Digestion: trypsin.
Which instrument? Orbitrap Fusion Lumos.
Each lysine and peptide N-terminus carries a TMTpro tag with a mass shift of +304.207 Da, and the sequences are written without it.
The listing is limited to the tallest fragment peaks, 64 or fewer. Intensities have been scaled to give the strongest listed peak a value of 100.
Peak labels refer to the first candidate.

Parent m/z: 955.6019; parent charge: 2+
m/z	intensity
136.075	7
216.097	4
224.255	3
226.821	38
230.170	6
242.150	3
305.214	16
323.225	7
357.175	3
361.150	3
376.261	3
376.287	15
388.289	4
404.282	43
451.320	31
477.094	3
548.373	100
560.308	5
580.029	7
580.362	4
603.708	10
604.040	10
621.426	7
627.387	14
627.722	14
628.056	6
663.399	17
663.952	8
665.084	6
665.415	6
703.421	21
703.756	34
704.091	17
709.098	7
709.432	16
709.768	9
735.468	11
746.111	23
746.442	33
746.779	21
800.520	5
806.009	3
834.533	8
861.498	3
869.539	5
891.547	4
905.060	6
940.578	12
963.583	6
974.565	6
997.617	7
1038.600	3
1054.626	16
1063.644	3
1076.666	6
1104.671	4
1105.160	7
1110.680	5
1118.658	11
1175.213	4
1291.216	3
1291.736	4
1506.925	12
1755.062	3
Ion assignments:
- y1 +K, 451.320
- y3 +GI, 621.426
- y4 +N, 735.468
- y5 +V, 834.533
- y7 +YL, 1110.680
- y11, 1506.925
- b1 +V, 404.282
- b5, 800.520
- b6 +Y, 963.583
- b7 +L, 1076.666
- a1, 376.287
- int(PVSIY), 560.308
- imm(Y), 136.075
- whole tag, 305.214
Matches:
  VPVSIYLVNGIK (almost certain)
PTMs: only the fixed ones; Bonds covered: 7 of 11; Neutral mass: 1909.189 Da; Order not shown by the fragments: P2-I5, G10-I11